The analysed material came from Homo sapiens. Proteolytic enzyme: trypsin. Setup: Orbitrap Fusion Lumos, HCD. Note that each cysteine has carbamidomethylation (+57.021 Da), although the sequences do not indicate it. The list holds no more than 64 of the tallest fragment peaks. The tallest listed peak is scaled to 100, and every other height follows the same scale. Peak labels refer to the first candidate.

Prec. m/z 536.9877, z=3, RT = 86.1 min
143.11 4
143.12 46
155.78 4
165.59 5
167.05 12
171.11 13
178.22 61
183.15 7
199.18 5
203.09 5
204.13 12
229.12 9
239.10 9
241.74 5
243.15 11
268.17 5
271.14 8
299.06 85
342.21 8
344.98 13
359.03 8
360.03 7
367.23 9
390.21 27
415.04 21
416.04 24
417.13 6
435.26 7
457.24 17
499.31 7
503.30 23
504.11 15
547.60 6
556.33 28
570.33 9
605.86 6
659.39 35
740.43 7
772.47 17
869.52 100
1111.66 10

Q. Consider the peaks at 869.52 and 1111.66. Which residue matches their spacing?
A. With a residue mass of 242.14, lysine (K) with a diglycine remnant of ubiquitin matches the gap of 242.14.

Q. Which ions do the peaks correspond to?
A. 204.13 y2 +GK, 390.21 y3 +W, 503.30 y4 +I, 659.39 y6 +GV, 772.47 y7 +L, 869.52 y8 +P, 435.26 y8 2+, 1111.66 y9 +K(+114.04), 556.33 y9 2+, 605.86 y10 2+ +V, 171.11 b2 +GL, 740.43 b6, 143.12 a2, 229.12 internal-ID, 342.21 internal-VK(+114.04), 367.23 internal-PLGV, 457.24 internal-DVK(+114.04)

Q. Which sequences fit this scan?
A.
1) GLIDVK(+114.04)PLGVIWGK: 0.99

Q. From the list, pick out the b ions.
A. b2 and b6.